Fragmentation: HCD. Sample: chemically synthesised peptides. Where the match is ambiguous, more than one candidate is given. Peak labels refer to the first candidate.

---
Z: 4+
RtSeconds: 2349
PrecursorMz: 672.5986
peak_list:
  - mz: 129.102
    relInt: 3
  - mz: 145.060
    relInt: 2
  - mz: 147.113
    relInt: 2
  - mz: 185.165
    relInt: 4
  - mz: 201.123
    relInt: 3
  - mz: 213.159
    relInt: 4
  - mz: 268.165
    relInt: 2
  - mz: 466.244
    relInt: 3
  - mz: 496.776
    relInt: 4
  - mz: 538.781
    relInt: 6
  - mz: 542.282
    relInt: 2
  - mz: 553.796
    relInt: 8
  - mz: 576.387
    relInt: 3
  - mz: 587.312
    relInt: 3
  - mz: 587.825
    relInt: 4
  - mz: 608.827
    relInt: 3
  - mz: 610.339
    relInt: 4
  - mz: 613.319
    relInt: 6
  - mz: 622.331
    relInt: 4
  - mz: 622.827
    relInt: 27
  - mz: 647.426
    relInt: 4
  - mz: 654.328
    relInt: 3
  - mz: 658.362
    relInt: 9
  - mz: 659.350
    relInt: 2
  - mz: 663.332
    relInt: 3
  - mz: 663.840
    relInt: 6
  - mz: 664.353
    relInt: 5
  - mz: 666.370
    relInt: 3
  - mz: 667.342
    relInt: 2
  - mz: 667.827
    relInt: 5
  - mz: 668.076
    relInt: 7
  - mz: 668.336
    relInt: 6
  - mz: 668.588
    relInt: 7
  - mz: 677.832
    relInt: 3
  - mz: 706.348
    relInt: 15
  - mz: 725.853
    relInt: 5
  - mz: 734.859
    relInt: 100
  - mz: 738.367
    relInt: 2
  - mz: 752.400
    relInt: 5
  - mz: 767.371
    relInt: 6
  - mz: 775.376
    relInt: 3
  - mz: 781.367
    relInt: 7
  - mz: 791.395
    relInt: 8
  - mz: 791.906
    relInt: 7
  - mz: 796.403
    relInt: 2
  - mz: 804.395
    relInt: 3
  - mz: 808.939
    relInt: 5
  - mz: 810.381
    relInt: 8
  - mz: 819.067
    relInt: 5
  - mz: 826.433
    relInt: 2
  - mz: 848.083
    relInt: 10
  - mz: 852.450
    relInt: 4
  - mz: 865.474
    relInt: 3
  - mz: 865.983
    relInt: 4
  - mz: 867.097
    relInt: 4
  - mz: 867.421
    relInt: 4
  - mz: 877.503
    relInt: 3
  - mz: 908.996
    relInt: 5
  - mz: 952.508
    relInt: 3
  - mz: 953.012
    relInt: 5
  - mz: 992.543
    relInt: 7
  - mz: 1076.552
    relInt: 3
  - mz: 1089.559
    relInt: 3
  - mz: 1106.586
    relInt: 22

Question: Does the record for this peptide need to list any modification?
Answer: No modifications to list.

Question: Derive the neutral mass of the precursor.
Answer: Using (m/z − 1.00728) × 4, the mass is 2686.365 Da.

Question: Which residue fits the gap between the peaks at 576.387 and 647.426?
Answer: A difference of 71.039 is observed; it matches alanine (A), residue mass 71.037.

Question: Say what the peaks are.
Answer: y1-H2O 129.10; y1 147.11; a2 185.17; b2 213.16; b9++ 496.78; b10++ 553.80; b5 576.39; b11++ 610.34; y11++ 613.32; b6 647.43; b13-H2O++ 658.36; precursor-NH3++++ 668.34; precursor-NH3++++ 13C 668.59; y12++ 677.83; y13++ 706.35; y14-H2O++ 725.85; y14++ 734.86; y15++ 791.40; b15++ 796.40; b8 877.50; b9 992.54; b10-NH3 1089.56; b10 1106.59

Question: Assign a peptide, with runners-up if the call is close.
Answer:
- VLLHIATEDNIGGEEGNMKFGTTLK [near certain]

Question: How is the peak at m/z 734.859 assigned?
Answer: Peak at m/z 734.859, assigned y14++: the last 14 residues (GGEEGNMKFGTTLK), charge 2+.

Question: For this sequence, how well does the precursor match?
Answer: Calculated m/z 672.5982 implies an error of +0.6 ppm.